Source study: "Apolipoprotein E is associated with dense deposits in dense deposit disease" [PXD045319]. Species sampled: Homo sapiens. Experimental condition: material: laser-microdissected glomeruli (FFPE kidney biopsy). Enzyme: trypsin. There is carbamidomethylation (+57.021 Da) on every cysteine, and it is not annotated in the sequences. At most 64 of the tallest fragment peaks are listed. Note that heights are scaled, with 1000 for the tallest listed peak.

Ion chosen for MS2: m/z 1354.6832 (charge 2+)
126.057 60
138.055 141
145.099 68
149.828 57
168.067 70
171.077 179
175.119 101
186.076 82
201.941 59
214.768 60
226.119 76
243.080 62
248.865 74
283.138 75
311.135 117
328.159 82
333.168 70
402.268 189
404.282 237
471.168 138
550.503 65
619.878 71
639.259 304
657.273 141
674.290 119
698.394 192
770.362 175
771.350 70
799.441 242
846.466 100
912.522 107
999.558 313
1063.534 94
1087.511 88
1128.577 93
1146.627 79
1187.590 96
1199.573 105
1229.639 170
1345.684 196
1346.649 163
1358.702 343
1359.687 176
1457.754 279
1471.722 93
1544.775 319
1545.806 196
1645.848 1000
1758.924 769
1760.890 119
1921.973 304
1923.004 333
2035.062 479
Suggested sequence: QGAACSVLYLTSVETESLTGPQAVAR (high, 99%)
Mods: only the fixed ones; Cleavages seen: 14 of 25; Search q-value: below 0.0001; Protein match: Tensin-2 (TNS2, Q63HR2); Protein positions: 1272-1297; Species: Homo sapiens; Measured neutral mass: 2707.352 Da; Residues the ladder does not order: Q1-A4, C5-V7, T15-E16, G20-A25
Fragment annotation:
1645.848,y16
1758.924,y17
2035.062,y19
1358.702,y13
1544.775,y15
999.558,y10
1921.973,y18
1457.754,y14
799.441,y8
1345.684,prec-H2O 2+
698.394,y7
770.362,b8-NH3
1229.639,y12
657.273,b7-NH3
471.168,b5-NH3
674.290,b7
311.135,b4-NH3
912.522,y9
175.119,y1
1063.534,b10
328.159,b4
226.119,internal PQ
283.138,internal GPQ